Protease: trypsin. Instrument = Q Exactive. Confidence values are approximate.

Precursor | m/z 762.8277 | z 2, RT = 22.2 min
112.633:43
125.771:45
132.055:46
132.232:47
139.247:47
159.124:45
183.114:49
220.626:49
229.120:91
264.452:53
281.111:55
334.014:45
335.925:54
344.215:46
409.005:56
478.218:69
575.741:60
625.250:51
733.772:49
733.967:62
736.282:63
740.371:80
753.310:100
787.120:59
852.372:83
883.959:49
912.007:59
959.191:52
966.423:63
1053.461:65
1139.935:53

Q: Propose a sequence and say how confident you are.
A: LDENSNVQM(+15.99)SDEK (prob. 99%)

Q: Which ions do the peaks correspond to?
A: 229.12: b2, 478.22: y4, 575.74: y10-NH3²⁺, 625.25: y5, 736.28: y6-NH3, 753.31: y6, 852.37: y7, 966.42: y8, 1053.46: y9

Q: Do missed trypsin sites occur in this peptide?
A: There are none.